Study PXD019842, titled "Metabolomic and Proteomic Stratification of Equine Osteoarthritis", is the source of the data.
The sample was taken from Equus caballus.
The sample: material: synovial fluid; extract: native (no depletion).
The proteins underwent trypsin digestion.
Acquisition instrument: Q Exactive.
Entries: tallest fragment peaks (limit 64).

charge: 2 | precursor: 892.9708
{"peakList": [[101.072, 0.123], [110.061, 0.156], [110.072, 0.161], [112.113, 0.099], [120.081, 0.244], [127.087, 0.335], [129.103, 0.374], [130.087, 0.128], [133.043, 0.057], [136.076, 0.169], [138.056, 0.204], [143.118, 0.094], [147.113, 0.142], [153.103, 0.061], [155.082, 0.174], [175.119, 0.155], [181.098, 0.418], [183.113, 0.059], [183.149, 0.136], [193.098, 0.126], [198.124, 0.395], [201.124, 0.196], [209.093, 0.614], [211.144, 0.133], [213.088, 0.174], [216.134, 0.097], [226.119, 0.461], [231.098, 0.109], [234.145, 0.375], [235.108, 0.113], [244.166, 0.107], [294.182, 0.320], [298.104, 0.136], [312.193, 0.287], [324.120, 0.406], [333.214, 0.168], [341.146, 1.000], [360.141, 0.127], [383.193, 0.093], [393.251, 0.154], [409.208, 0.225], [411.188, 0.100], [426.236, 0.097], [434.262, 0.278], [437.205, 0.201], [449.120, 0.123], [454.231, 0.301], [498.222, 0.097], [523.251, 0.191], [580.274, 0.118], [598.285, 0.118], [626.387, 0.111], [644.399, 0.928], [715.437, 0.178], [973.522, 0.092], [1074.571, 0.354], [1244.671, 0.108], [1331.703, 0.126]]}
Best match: (+26)-QADLSGITEEAPLTVSK (confidence 80%)
Fragment assignments: immonium Q (101.07), a1 (127.09), y1-H2O (129.10), y1-NH3 (130.09), y1 (147.11), b1 (155.08), int(LS-H2O) (183.11), int(PL-CO) (183.15), a2 (198.12), int(LS) (201.12), b2-NH3 (209.09), int(PL) (211.14), int(TE-H2O) (213.09), y2-H2O (216.13), b2 (226.12), int(TE) (231.10), y2 (234.15), int(PLT-H2O) (294.18), int(PLT) (312.19), b3-NH3 (324.12), y3 (333.21), b3 (341.15), int(TEE) (360.14), a4 (426.24), y4 (434.26), b4-NH3 (437.21), b4 (454.23), b5-H2O (523.25), b6-H2O (580.27), b6 (598.29), y6-H2O (626.39), y6 (644.40), y7 (715.44), y9 (973.52), y10 (1074.57), y12 (1244.67), y13 (1331.70)